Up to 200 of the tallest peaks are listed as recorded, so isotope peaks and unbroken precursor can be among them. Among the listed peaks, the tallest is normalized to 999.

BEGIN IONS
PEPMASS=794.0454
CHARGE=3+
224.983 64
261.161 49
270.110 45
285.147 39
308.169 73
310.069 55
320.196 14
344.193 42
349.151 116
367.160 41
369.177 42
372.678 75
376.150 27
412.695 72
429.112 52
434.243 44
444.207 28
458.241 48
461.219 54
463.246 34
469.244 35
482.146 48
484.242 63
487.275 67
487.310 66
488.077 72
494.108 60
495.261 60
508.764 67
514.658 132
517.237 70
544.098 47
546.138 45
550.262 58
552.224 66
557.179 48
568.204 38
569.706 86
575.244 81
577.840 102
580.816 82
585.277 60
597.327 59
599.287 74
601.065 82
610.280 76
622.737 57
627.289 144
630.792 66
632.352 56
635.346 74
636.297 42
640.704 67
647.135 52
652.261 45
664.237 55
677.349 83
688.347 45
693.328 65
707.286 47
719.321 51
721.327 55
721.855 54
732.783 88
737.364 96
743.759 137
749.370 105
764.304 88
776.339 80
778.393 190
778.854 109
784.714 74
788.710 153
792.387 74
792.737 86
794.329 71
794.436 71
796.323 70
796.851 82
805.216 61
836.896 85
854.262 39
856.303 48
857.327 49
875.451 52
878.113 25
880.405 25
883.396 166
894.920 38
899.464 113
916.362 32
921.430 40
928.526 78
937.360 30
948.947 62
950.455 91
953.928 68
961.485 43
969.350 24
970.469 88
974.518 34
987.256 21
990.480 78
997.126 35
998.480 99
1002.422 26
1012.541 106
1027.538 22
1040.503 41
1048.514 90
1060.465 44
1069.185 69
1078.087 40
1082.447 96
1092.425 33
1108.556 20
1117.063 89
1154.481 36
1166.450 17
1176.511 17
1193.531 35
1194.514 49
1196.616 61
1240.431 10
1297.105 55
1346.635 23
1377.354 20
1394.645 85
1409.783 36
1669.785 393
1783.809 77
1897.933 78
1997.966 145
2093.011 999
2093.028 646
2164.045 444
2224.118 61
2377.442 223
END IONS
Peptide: DTAPVLDSDGSYFIYSKLNM[Oxidation]K
Conf.: probable, 90%
Modifications: oxidation on M20
Molecular formula: C106H162N24O36S
Mass error: -6.7 ppm
Stretches of unproven order: D1-T2, D7-F13, Y15-K21
Ion assignments: y7 899.464; y8 1012.541; y15 1783.809; y16^2 948.947; y17^2 998.480; y18 2093.028; y19 2164.045; b5 484.242; b6 597.327; y3-CH4SO 344.193; y5-NH3 632.352; y15-H2O^2 883.396; b3-H2O 270.110; b4-H2O 367.160; b17-H2O^2 921.430

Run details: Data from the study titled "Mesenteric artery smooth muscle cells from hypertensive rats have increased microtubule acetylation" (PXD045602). Sample organism: Rattus norvegicus. The sample: material: mesenteric artery; extract: anti-acetylated tubulin immunoprecipitation, trypsin and Glu-C digest. The proteins had been digested by trypsin. Acquired on timsTOF Pro. Where isotope peaks gave a fragment's charge, it was converted to its singly charged m/z.